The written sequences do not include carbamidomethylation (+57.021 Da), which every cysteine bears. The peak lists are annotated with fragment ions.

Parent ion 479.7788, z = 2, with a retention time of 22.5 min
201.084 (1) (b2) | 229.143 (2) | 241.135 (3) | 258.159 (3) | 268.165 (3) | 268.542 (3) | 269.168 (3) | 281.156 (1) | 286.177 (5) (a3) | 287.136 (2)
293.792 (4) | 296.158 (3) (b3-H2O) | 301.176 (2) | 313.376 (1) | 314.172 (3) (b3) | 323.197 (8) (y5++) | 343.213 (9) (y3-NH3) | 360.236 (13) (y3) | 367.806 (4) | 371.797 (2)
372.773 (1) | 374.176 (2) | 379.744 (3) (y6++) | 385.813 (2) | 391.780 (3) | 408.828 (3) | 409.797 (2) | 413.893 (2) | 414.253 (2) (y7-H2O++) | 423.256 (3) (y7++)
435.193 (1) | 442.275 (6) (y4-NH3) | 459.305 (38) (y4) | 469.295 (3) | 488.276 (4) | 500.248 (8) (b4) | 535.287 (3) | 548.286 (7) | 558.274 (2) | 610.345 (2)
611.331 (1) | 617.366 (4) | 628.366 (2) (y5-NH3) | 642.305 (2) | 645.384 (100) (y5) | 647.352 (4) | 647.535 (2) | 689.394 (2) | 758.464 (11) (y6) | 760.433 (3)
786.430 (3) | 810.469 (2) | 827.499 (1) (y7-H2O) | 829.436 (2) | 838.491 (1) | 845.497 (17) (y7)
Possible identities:
1. [Acetyl]-ASIWVGKR (secure, 99%)
PTMs: acetylation on the N-terminus
Molecular formula: C44H71N13O11
Mass error: +3.6 ppm
Matched intensity: 71%
Cleavages seen: 5 of 7
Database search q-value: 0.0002
Taxon: Ovis aries
Measured neutral mass: 957.543 Da
Residues the ladder does not order: G6-R8

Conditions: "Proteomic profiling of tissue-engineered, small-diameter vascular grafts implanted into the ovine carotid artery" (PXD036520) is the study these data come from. Sample origin: Ovis aries. Digestion enzyme: trypsin. The instrument was timsTOF Pro.